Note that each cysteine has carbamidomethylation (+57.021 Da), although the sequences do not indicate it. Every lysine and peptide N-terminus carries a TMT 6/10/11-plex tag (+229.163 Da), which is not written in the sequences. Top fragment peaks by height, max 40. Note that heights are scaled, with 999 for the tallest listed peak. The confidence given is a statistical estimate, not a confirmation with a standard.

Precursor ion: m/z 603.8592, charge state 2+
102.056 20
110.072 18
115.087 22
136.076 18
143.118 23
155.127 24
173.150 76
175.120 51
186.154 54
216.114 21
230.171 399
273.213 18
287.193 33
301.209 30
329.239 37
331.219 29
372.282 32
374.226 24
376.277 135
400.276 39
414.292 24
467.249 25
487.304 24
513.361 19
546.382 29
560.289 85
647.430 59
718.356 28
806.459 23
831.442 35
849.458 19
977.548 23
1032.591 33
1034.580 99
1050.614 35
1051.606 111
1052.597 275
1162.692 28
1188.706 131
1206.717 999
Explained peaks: 376.277 y1, 546.382 y3, 647.430 y4, 331.219 b1, 560.289 b3, 718.356 b5, 831.442 b6, 1206.717 prec, 230.171 tag ion
Interpretation: TNDTGIK (75%); or none of these (25%)
Measured neutral mass: 1205.704 Da

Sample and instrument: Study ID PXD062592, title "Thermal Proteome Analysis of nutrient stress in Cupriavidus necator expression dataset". Organism: Cupriavidus necator H16. Sample conditions: strain: H16; material: cells. Proteins were subjected to digestion with trypsin. Instrument of acquisition: Q Exactive. Multiply charged fragments may be listed at their singly charged m/z, since the data were charge-deconvoluted.